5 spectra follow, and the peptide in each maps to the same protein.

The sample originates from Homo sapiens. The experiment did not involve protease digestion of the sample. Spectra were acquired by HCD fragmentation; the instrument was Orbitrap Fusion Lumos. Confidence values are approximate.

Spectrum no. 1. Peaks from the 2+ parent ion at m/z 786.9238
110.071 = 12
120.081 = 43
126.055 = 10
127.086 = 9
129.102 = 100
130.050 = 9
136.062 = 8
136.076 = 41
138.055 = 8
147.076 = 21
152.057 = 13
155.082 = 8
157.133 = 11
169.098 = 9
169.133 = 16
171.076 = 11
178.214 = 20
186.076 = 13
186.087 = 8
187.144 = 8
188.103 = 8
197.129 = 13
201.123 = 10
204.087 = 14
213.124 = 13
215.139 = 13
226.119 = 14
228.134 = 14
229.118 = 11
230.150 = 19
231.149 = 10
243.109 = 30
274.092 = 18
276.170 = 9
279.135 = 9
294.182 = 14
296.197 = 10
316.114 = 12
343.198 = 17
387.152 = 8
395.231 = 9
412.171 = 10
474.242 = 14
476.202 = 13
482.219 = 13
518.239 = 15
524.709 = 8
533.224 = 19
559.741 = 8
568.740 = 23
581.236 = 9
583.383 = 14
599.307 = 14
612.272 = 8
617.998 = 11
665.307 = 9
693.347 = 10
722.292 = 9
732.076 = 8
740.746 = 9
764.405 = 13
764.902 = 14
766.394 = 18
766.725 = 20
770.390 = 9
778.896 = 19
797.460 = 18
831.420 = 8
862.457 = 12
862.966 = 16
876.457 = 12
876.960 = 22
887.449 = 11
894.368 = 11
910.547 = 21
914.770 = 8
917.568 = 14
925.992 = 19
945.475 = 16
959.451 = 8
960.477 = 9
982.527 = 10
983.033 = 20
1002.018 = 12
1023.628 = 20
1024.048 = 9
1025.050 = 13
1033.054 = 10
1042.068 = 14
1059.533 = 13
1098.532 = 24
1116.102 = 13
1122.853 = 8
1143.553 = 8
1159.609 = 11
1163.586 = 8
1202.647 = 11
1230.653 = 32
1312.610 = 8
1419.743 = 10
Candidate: ADEAYLIGRGLAPVQ
Est. probability: 99%
Next best: none
Ion assignments:
147.08,y(1)+
343.20,y(3)+
797.46,y(8)+
910.55,y(9)+
1023.63,y(10)+
316.11,b(3)+
387.15,b(4)+
1159.61,b(11)+
1230.65,b(12)+
130.05,y(1)-NH3+
228.13,y(2)-H2O+
229.12,y(2)-NH3+
1202.65,a(12)+
136.08,immonium Y

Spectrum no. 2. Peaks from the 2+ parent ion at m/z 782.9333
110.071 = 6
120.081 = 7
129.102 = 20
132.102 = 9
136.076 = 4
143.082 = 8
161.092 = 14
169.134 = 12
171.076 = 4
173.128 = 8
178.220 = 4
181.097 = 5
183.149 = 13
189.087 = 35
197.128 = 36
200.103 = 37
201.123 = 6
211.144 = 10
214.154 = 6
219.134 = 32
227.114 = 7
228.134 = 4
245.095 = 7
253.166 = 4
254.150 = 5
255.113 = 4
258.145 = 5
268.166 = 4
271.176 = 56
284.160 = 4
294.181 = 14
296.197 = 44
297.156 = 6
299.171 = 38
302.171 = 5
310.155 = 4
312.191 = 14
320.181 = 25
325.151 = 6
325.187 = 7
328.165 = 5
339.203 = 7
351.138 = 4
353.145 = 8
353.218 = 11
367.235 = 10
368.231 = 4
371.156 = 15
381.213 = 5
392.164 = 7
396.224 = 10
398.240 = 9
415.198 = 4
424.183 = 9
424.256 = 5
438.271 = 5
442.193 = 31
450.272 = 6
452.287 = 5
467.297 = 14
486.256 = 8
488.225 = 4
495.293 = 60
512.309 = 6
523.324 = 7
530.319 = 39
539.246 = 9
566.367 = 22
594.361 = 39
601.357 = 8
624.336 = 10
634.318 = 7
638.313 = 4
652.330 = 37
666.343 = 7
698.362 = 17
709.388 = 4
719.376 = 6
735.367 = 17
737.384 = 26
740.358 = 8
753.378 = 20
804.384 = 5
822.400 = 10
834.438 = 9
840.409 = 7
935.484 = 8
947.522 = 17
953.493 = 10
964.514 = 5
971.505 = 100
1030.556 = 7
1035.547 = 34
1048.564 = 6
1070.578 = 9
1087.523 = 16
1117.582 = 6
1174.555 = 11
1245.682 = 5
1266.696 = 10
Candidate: AAGVPVVPGTDAPITSL
Est. probability: 99%
Next best: none
Ion assignments:
132.10,y(1)+
219.13,y(2)+
320.18,y(3)+
530.32,y(5)+
601.36,y(6)+
971.51,y(10)+
1070.58,y(11)+
1266.70,y(13)+
143.08,b(2)+
200.10,b(3)+
299.17,b(4)+
396.22,b(5)+
495.29,b(6)+
594.36,b(7)+
964.51,b(11)+
1035.55,b(12)+
1245.68,b(14)+
201.12,y(2)-H2O+
302.17,y(3)-H2O+
512.31,y(5)-H2O+
953.49,y(10)-H2O+
271.18,a(4)+
368.23,a(5)+
467.30,a(6)+
566.37,a(7)+
228.13,int(AGV)
254.15,int(GVP)
294.18,int(PIT-H2O)
296.20,int(VPV)
312.19,int(PIT)
325.19,int(AGVP)
353.22,int(GVPV)
371.16,int(PGTD)
442.19,int(PGTDA)
450.27,int(PVVPG)
539.25,int(PGTDAP)

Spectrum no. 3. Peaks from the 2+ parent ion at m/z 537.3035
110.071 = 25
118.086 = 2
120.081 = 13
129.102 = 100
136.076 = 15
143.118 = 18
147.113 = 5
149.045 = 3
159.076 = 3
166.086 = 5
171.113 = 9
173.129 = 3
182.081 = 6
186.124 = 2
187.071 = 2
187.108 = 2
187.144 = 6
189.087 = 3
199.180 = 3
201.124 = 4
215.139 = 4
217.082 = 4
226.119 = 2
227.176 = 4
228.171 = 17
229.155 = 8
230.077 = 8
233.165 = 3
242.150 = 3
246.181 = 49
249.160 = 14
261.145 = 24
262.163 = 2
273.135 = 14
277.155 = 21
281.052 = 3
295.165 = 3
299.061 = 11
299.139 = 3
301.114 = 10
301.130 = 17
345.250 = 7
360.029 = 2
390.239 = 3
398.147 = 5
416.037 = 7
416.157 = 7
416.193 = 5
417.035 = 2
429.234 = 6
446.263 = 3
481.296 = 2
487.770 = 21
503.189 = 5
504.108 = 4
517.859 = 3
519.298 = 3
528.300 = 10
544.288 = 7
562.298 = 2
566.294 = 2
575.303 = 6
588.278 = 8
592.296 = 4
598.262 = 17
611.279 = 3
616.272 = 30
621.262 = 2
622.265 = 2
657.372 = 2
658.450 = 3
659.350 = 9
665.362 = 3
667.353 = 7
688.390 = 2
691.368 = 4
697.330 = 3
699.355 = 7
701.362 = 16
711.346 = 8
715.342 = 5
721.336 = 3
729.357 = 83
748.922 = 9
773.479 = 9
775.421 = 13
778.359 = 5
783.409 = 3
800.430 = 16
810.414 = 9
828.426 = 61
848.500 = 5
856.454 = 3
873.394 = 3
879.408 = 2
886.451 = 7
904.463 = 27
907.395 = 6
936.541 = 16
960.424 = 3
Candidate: HYDSLLVKV
Est. probability: 99%
Next best: none
Ion assignments:
118.09,y(1)+
246.18,y(2)+
345.25,y(3)+
658.45,y(6)+
773.48,y(7)+
936.54,y(8)+
301.13,b(2)+
416.16,b(3)+
503.19,b(4)+
616.27,b(5)+
729.36,b(6)+
828.43,b(7)+
228.17,y(2)-H2O+
229.16,y(2)-NH3+
398.15,b(3)-H2O+
598.26,b(5)-H2O+
711.35,b(6)-H2O+
810.41,b(7)-H2O+
273.14,a(2)+
588.28,a(5)+
701.36,a(6)+
800.43,a(7)+
528.30,p-H2O++
173.13,int(SL-CO)
199.18,int(LL-CO)
201.12,int(SL)
227.18,int(LL)
429.23,int(DSLL)
110.07,immonium H
136.08,immonium Y
Likely interfering peptide: AVESIEDALK (2+, m/z 537.79): y(1)+ 147.11, b(2)+ 171.11, y(4)+ 446.26, y(5)+ 575.30, y(6)+ 688.39, y(7)+ 775.42, y(8)+ 904.46

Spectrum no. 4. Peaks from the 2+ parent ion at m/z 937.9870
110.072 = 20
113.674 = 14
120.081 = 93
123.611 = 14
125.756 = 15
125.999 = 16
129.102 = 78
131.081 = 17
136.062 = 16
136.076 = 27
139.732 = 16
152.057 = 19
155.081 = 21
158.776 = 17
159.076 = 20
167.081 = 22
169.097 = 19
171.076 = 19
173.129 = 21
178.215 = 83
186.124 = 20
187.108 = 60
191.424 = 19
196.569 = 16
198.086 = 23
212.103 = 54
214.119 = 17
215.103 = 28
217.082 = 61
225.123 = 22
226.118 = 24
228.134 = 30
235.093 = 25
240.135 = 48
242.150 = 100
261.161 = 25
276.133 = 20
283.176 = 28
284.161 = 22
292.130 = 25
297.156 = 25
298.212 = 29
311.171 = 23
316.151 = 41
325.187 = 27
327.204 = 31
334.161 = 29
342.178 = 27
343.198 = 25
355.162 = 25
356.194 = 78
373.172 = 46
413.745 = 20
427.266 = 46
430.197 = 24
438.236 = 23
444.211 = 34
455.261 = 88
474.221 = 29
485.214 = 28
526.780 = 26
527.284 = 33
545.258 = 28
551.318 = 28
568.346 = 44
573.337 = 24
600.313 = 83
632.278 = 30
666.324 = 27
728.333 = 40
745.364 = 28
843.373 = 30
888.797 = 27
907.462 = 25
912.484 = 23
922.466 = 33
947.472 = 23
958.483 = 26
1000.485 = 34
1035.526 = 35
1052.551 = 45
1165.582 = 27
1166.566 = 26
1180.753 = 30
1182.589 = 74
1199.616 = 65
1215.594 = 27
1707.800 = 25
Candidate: LQNVLNNQQFLAGTVDT
Est. probability: 99%
Next best: none
Ion assignments:
235.09,y(2)+
334.16,y(3)+
242.15,b(2)+
356.19,b(3)+
455.26,b(4)+
568.35,b(5)+
1052.55,b(9)+
1199.62,b(10)+
217.08,y(2)-H2O+
316.15,y(3)-H2O+
474.22,y(5)-H2O+
545.26,y(6)-H2O+
225.12,b(2)-NH3+
438.24,b(4)-NH3+
551.32,b(5)-NH3+
907.46,b(8)-NH3+
1035.53,b(9)-NH3+
1182.59,b(10)-NH3+
427.27,a(4)+
327.20,int(NVL)
342.18,int(QNV)
343.20,int(LAGT)
373.17,int(GTVD)
485.21,int(NNQQ)
120.08,immonium F

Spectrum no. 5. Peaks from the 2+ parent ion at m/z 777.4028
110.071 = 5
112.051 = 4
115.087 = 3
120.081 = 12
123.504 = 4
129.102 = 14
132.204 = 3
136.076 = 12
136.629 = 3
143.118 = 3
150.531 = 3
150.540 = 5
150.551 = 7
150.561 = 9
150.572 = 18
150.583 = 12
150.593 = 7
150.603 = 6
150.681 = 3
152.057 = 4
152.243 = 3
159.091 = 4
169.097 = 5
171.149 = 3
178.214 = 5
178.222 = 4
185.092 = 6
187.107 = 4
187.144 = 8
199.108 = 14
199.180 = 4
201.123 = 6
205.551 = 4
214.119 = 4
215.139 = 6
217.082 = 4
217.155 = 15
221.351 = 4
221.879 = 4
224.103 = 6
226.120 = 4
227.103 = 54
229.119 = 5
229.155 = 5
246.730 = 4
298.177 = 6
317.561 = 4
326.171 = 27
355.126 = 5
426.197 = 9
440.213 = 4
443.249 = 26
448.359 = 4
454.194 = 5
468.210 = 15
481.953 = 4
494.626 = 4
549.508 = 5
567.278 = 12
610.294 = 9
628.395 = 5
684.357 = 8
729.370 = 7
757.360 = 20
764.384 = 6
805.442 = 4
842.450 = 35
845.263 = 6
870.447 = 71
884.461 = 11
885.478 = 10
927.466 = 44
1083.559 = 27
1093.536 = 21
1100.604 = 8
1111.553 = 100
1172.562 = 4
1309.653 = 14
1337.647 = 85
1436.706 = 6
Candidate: [-17.0265]-QDAGVRFIGPSPEVV
Est. probability: 99%
Next best: none
Ion assignments:
217.16,y(2)+
443.25,y(4)+
684.36,y(7)+
1100.60,y(10)+
355.13,b(4)+
454.19,b(5)+
610.29,b(6)+
757.36,b(7)+
870.45,b(8)+
927.47,b(9)+
1111.55,b(11)+
1337.65,b(13)+
1436.71,b(14)+
1093.54,b(11)-H2O+
426.20,a(5)+
729.37,a(7)+
842.45,a(8)+
1083.56,a(11)+
1309.65,a(13)+
185.09,int(PS)
199.11,int(PE-CO)
201.12,int(EV-CO)
227.10,int(PE)
229.12,int(EV)
326.17,int(PEV)
120.08,immonium F

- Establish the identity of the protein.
  Pyruvate carboxylase, mitochondrial (PC, P11498).

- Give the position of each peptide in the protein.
  ADEAYLIGRGLAPVQ (80-94), QDAGVRFIGPSPEVV (132-146), AAGVPVVPGTDAPITSL (161-177), HYDSLLVKV (421-429), LQNVLNNQQFLAGTVDT (462-478).

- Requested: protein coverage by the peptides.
  73 of 1178 residues; coverage 6%.